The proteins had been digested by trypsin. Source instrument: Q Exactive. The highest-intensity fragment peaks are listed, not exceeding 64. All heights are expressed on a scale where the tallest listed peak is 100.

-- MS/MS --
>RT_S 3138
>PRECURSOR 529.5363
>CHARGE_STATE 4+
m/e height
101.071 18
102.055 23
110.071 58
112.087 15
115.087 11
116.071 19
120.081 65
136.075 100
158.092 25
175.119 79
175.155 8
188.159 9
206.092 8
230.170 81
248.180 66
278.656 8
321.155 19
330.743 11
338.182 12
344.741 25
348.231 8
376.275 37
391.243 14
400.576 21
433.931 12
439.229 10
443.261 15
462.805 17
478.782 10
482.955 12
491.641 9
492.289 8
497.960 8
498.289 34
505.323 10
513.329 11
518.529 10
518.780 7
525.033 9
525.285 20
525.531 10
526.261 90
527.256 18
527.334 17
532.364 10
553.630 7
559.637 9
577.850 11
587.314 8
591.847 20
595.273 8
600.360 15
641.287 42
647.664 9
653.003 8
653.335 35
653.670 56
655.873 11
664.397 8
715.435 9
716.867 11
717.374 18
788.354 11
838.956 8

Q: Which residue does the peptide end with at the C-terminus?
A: Arginine, i.e. R.

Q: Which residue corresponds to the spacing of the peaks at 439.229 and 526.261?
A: gap=87.032; residue=serine (S); residue mass=87.032

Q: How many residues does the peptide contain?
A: Length: 13 residues.

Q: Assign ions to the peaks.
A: immonium Q = 101.071, immonium E = 102.055, immonium R-17 = 112.087, immonium F = 120.081, immonium Y = 136.075, y1-17 = 158.092, y1 = 175.119, whole tag = 230.170, y2-17 = 321.155, y2 = 338.182, b2(2+) = 344.741, b6(3+) = 400.576, y3 = 439.229, b7(3+) = 443.261, b4-17(2+) = 462.805, b8(3+) = 492.289, precursor-18(4+) = 525.033, precursor-18(4+) M+1 = 525.285, precursor-18(4+) M+2 = 525.531, y4 = 526.261, b10(3+) = 559.637, b6-17(2+) = 591.847, b6(2+) = 600.360, y5 = 641.287, b7-17(2+) = 655.873, y6 = 788.354, b10(2+) = 838.956

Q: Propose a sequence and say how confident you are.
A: [TMT6plex]-TK[TMT6plex]PREEQFN[Deamidated]STYR
Confidence: 0.99
Alternatives: -

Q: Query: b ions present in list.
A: b2, b6, b7, b8 and b10.

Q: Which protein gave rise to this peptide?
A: Ig-like domain-containing protein (A0A3Q1M3L6), residues 195 to 207 (shared; other genes: 4).

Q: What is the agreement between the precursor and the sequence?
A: The mass error is -0.1 ppm, as the calculated m/z is 529.5363.

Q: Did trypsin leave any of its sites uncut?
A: 1 in total, after R4.